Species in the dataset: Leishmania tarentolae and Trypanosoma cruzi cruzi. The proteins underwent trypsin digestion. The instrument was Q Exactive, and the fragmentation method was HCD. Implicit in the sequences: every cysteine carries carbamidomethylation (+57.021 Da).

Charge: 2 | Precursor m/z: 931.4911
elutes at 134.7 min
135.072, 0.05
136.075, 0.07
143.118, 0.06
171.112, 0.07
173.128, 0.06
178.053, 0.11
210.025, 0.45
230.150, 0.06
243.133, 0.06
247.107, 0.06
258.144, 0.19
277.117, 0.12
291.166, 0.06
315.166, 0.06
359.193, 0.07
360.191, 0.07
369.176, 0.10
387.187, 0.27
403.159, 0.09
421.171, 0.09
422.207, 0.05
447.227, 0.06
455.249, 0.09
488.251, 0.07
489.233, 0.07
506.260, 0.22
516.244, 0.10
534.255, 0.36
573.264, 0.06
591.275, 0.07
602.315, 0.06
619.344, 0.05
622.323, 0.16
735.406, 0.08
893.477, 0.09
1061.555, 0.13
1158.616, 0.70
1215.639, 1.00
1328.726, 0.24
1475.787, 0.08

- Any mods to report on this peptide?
  Nope.

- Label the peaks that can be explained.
  1215.639 -> y13, 1158.616 -> y12, 534.255 -> b5, 387.187 -> b4, 1328.726 -> y14, 506.260 -> a5, 258.144 -> b3, 622.323 -> y6, 1061.555 -> y11, 277.117 -> int(EF), 369.176 -> b4-H2O, 516.244 -> b5-H2O, 893.477 -> y9, 735.406 -> y7, 1475.787 -> y15, 359.193 -> a4, 171.112 -> int(GI), 230.150 -> a3, 243.133 -> int(IE), 143.118 -> int(GI-CO), 291.166 -> y3, 422.207 -> y4

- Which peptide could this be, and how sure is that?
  {"SGIEFIGPPASAISLMGSK": "secure, 99%"}

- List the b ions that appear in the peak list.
  b3, b4 and b5.